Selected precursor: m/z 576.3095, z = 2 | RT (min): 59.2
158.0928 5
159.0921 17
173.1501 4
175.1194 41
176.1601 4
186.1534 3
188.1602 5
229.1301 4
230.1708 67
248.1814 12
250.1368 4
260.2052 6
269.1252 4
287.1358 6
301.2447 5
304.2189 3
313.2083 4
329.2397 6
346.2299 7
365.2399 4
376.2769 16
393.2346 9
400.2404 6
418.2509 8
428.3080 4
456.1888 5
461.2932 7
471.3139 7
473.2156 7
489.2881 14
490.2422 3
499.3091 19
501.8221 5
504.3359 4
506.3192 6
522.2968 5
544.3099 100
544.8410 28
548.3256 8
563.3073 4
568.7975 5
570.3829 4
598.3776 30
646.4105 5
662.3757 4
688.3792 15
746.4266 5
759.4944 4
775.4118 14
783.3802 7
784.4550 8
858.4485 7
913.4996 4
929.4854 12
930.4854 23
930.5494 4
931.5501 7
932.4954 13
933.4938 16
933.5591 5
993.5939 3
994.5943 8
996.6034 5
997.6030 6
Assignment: (tmt)-M(ox)SVVWER, firm, 99%
Chemical formula: C48[13C]4H83N12[15N]O14S | Monoisotopic mass: 1150.6008 Da | Precursor error: +3.2 ppm | Matched intensity: 51% | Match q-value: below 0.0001 | Protein match: Dihydropyrimidinase-related protein 5 (Dpysl5, Q9EQF6) | Residues: 355-361 | Protein's organism: Mus musculus | Order not fixed by the main ion series: W5-E6
Peak assignments:
m/z 158.0928: y1-NH3+
m/z 159.0921: Imm-W
m/z 175.1194: y1+
m/z 230.1708: cleaved tag
m/z 287.1358: y2-NH3+
m/z 400.2404: b2-CH4SO+
m/z 473.2156: y3-NH3+
m/z 490.2422: y3+
m/z 499.3091: b3-CH4SO+
m/z 544.3099: p-CH4SO++
m/z 563.3073: b3+
m/z 598.3776: b4-CH4SO+
m/z 662.3757: b4+
m/z 688.3792: y5+
m/z 775.4118: y6+
m/z 784.4550: b5-CH4SO+
m/z 913.4996: b6-CH4SO+

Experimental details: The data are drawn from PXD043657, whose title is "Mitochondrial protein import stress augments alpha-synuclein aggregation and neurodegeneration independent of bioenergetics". The material is from Mus musculus. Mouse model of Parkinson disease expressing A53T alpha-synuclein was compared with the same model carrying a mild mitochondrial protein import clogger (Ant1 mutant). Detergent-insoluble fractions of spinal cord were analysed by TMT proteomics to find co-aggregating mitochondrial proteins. Sample conditions: material: spinal cord, Triton X-100 insoluble fraction; extract: 0.5% Triton X-100 insoluble fraction. The protein sample was treated with trypsin for digestion. The data come from Orbitrap Fusion Lumos.